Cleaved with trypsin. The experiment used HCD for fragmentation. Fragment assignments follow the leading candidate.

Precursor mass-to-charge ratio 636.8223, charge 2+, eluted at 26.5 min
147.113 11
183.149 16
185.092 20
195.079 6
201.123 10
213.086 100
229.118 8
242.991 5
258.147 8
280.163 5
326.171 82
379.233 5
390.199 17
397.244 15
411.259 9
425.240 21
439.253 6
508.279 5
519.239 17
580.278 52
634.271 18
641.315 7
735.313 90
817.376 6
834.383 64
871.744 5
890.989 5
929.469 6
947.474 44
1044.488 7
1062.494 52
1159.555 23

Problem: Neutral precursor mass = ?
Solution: 1271.630 Da = 2 × (m/z − 1.00728).

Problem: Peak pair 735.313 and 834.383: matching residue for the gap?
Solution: A gap of 99.070 fits valine (V), residue mass 99.068.

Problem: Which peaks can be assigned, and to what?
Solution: y1 147.113 | a2 183.149 | int PD-CO 185.092 | int VT 201.123 | int PD 213.086 | int DL 229.118 | y2-H2O 258.147 | b3 326.171 | y3 390.199 | a4 411.259 | int PDLV 425.240 | b4 439.253 | y4 519.239 | y10++ 580.278 | y5 634.271 | int PDLVTD 641.315 | y6 735.313 | y7 834.383 | y8-H2O 929.469 | y8 947.474 | y9-H2O 1044.488 | y9 1062.494 | y10 1159.555

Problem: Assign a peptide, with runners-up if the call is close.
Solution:
* IPDLVTDENEK - very high

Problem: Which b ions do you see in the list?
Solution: b3 and b4.